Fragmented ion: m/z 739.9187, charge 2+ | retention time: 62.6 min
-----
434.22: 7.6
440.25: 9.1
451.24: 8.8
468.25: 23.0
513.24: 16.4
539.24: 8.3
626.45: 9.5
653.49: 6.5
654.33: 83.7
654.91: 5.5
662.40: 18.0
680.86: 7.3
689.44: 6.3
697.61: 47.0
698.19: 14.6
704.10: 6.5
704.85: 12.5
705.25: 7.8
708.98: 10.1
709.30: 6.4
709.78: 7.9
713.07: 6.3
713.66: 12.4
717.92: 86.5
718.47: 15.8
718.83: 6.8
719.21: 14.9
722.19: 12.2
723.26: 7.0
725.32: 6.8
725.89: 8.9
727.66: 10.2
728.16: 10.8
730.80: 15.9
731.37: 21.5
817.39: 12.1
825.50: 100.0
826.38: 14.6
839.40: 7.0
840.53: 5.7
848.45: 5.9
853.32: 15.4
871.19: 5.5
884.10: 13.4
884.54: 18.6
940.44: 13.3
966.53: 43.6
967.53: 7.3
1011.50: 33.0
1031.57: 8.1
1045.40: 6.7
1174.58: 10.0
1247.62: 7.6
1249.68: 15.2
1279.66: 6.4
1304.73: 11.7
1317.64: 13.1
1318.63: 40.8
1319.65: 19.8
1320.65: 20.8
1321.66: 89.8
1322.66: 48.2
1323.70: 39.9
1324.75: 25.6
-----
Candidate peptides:
1. [+304.2071]-YADAQLPAVAR 99%
Mass error: +1.0 ppm; Protein: Probable DNA 3'-5' helicase RecG (KY5_5747, A0A291QH50); Position in protein: 243-253; Protein's organism: Streptomyces formicae; Neutral mass: 1477.823 Da; Order taken from the database: P7-A10
Labelled peaks: 440.25 [a1], 468.25 [b1], 513.24 [y5], 539.24 [b2], 626.45 [y6], 654.33 [b3], 725.32 [b4], 730.80 [precursor-H2O(2+)], 825.50 [y8], 826.38 [y8 iso1], 853.32 [b5], 940.44 [y9], 966.53 [b6], 967.53 [b6 iso1], 1011.50 [y10], 1045.40 [b7-H2O], 1304.73 [b10]

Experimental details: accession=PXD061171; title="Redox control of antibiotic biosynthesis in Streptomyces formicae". The sample was prepared from Streptomyces formicae. The sample: material: whole-cell biomass; medium: SFM agar; time: 5 days growth. Protease: trypsin. Precursors were fragmented using CID; instrument: Orbitrap Eclipse. The fragment scans are low resolution (about ±0.5 m/z).